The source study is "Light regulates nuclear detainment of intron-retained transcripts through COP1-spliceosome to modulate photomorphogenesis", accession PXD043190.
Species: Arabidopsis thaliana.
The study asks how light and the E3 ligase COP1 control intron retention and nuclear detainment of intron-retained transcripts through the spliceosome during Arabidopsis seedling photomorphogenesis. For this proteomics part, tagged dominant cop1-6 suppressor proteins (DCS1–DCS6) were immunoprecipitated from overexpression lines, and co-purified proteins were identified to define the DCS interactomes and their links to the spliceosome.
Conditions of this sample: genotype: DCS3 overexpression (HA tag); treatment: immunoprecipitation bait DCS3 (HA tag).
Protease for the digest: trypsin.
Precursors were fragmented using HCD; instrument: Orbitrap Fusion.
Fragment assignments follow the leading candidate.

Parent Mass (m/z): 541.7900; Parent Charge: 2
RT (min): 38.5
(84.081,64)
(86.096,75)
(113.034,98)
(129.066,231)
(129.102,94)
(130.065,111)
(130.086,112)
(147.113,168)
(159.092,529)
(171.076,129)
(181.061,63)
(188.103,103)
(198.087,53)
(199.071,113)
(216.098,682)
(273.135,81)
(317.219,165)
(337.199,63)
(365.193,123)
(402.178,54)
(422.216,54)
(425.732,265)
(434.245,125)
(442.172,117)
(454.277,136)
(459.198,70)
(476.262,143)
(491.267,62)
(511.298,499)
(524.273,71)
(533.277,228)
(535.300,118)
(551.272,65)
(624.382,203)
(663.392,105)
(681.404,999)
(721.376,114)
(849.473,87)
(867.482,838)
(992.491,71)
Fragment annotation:
imm(K-NH3) 84.081
imm(L/I) 86.096
y1-H2O 129.102
y1-NH3 130.086
y1 147.113
imm(W) 159.092
a2 188.103
b2-H2O 198.087
b2-NH3 199.071
b2 216.098
y3 317.219
int GIGH 365.193
b3 402.178
y8-NH3++ 425.732
y8++ 434.245
b4-NH3 442.172
y4 454.277
b4 459.198
y9++ 491.267
y5 511.298
prec-NH3++ 533.277
y6 624.382
y7 681.404
y8 867.482
Ranking:
* TNWGIGHGIK - firm
PTMs: none | Elemental formula: C49H75N15O13 | Cleavages seen: 8 of 9 | Neutral mass: 1081.565 Da